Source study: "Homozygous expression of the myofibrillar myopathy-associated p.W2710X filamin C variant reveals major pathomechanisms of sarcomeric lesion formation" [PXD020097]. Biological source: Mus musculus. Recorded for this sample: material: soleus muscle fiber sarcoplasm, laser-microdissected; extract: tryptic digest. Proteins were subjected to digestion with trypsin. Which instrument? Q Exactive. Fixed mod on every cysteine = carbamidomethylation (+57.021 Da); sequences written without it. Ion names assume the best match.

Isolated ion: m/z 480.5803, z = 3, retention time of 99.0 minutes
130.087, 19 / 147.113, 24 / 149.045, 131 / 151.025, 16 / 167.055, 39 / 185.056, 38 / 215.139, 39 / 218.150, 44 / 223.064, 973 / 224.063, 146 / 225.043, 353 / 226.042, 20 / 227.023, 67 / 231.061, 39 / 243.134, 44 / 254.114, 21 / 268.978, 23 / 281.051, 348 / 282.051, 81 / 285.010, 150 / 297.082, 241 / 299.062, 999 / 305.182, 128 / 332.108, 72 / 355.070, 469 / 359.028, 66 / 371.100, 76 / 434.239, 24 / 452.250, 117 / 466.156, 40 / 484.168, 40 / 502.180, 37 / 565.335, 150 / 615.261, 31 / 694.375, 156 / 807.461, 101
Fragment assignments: y1 +K at 147.11; y2 +A at 218.15; y3 +S at 305.18; y4 +F at 452.25; y5 +L at 565.34; y6 +E at 694.38; y7 +L at 807.46; b2 +DD at 231.06; b3 +T at 332.11; y1-NH3 at 130.09; y4-H2O at 434.24; b5-H2O at 502.18; b6-H2O at 615.26
Peptide call: DDTSTILELFSAK
ID confidence: 99%
PTMs: none | Formula: C63H102N14O24 | Share of listed intensity explained: 18% | Species: Mus musculus | Precursor neutral mass: 1438.719 Da